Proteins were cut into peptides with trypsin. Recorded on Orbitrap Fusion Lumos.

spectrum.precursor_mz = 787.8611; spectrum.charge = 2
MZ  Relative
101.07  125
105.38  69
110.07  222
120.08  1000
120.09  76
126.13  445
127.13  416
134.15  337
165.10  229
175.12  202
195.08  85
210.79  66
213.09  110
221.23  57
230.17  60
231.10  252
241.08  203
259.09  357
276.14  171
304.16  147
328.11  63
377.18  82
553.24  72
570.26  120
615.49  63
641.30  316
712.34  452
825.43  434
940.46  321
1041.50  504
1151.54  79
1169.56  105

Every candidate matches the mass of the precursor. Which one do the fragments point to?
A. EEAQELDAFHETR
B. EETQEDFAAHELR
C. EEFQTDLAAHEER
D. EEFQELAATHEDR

EEFQTDLAAHEER, option C.

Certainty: 99%
Peaks accounted for: 175.12 [y(1)], 304.16 [y(2)], 570.26 [y(4)], 641.30 [y(5)], 712.34 [y(6)], 825.43 [y(7)], 940.46 [y(8)], 1041.50 [y(9)], 1169.56 [y(10)], 259.09 [b(2)], 553.24 [y(4)-NH3], 1151.54 [y(10)-H2O], 241.08 [b(2)-H2O], 231.10 [a(2)], 276.14 [FQ internal], 377.18 [FQT internal], 101.07 [Imm-Q], 110.07 [Imm-H], 120.08 [Imm-F]